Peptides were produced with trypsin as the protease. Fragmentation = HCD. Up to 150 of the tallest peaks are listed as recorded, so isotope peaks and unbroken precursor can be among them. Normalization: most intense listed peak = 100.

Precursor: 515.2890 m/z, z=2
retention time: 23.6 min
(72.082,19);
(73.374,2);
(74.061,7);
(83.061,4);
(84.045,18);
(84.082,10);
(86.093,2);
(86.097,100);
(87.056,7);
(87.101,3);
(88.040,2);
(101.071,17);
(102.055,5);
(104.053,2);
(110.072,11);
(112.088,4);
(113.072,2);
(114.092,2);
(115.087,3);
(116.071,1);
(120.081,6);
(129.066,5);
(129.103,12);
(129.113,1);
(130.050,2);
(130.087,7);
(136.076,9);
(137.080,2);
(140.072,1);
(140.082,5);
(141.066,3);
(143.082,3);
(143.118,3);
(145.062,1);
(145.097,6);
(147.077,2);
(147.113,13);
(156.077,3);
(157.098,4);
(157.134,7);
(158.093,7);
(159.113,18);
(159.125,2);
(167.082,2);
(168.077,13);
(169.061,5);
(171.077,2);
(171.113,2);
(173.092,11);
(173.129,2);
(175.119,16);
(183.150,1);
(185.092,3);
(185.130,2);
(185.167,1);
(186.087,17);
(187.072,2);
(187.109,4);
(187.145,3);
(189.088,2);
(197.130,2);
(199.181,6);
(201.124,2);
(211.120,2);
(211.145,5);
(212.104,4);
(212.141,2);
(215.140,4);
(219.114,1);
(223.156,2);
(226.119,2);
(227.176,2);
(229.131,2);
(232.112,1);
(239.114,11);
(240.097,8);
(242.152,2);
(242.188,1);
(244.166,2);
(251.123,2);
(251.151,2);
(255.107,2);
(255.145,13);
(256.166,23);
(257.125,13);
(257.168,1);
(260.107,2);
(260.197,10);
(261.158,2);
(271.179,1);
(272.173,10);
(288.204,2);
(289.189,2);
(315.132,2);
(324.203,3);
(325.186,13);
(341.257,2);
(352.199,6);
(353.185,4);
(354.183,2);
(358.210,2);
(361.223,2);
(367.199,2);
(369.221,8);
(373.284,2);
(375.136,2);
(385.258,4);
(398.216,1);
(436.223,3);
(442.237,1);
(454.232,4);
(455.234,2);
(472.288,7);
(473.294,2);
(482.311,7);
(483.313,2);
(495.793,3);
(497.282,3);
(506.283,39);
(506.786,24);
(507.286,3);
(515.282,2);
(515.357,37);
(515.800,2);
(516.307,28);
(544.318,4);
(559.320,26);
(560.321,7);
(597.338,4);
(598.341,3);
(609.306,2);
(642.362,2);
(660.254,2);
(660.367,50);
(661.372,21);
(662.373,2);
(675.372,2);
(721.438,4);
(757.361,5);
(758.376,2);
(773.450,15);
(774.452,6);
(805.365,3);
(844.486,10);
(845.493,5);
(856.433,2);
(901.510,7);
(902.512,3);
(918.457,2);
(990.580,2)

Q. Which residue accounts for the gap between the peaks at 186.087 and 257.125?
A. For a gap of 71.038, the match is alanine (A), with residue mass 71.037.

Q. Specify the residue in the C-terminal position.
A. Residue: arginine (R).

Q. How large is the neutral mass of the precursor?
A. 1028.563 Da, where the mass equals 2 times (m/z − 1.00728).

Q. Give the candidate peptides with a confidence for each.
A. QGAITSSLPR
Posterior probability: 0.99

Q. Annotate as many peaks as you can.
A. 175.119 (y1+ +R); 272.173 (y2+ +P); 385.258 (y3+ +L); 472.288 (y4+ +S); 559.320 (y5+ +S); 660.367 (y6+ +T); 773.450 (y7+ +I); 844.486 (y8+ +A); 901.510 (y9+ +G); 186.087 (b2+ +QG); 257.125 (b3+ +A); 255.145 (y2-NH3+); 642.362 (y6-H2O+); 168.077 (b2-H2O+); 169.061 (b2-NH3+); 239.114 (b3-H2O+); 240.097 (b3-NH3+); 352.199 (b4-H2O+); 353.185 (b4-NH3+); 454.232 (b5-NH3+); 101.071 (a1+); 158.093 (a2+); 229.131 (a3+); 506.283 (prec-H2O++); 129.066 (internal GA); 157.134 (internal AI-CO); 171.077 (internal TS-H2O); 173.129 (internal SL-CO); 183.150 (internal LP-CO); 185.130 (internal AI); 187.145 (internal IT-CO); 189.088 (internal TS); 197.130 (internal IT-H2O); 201.124 (internal SL); 211.145 (internal LP); 215.140 (internal IT); 242.152 (internal GAI); 74.061 (T immonium); 84.045 (Q-NH3 immonium); 86.097 (L/I immonium); 112.088 (R-NH3 immonium); 129.113 (R immonium); 87.101 (L/I immonium isotope); 455.234 (b5-NH3+ isotope); 473.294 (y4+ isotope); 506.786 (prec-H2O++ isotope); 507.286 (prec-H2O++ 2nd isotope); 560.321 (y5+ isotope); 661.372 (y6+ isotope); 662.373 (y6+ 2nd isotope); 774.452 (y7+ isotope); 845.493 (y8+ isotope); 902.512 (y9+ isotope)

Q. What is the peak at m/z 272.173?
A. m/z 272.173 is y2+: the last 2 residues (PR), charge 1+.

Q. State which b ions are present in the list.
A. b2 and b3.